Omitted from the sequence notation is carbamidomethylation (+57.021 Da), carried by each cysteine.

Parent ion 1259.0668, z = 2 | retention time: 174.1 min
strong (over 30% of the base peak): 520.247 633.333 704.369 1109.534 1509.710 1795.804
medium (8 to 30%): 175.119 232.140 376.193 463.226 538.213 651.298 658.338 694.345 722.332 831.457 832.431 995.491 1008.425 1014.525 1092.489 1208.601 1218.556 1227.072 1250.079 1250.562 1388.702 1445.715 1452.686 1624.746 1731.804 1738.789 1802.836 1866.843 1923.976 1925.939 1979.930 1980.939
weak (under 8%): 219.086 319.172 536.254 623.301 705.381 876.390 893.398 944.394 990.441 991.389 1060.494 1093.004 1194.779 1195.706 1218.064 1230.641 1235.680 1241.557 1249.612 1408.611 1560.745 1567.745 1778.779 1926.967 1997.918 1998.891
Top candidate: WFGM[+15.9949]LAGNDGPM[+15.9949]VNYQAIGSGSGR
Chance of being right: 99%
PTMs: oxidation on M4 and oxidation on M12; Formula: C108H161N31O35S2; Bonds covered: 20 of 23; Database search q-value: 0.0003; Precursor neutral mass: 2516.119 Da; Stretches of unproven order: W1-F2, G3-M4, P11-M12
Peak labels:
y(1) +R: 175.119
y(2) +G: 232.140
y(3) +S: 319.172
y(4) +G: 376.193
y(5) +S: 463.226
y(6) +G: 520.247
y(7) +I: 633.333
y(8) +A: 704.369
y(9) +Q: 832.431
y(10) +Y: 995.491
y(11) +N: 1109.534
y(12) +V: 1208.601
y(14) +PM[+15.9949]: 1452.686
y(15) +G: 1509.710
y(16) +D: 1624.746
y(17) +N: 1738.789
y(18) +G: 1795.804
y(19) +A: 1866.843
y(20) +L: 1979.930
y(22)++ +GM[+15.9949]: 1092.489
b(4): 538.213
b(5) +L: 651.298
b(6) +A: 722.332
b(8) +GN: 893.398
b(9) +D: 1008.425
b(13): 1408.611
y(15)-CH4SO: 1445.715
y(16)-CH4SO: 1560.745
y(18)-CH4SO: 1731.804
y(18)-NH3: 1778.779
y(19)-CH4SO: 1802.836
y(22)-CH4SO++: 1060.494
b(6)-CH4SO: 658.338
b(9)-NH3: 991.389
a(5): 623.301
parent-CH4SO++: 1227.072
parent-NH3++: 1250.562
y(20) isotope: 1980.939

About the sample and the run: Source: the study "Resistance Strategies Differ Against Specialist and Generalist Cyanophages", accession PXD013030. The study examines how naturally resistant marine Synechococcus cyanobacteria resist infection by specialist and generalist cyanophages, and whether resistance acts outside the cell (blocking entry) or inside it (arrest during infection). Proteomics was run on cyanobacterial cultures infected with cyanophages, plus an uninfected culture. The digesting enzyme was trypsin. Tandem mass spectra were obtained on Q Exactive by means of HCD fragmentation.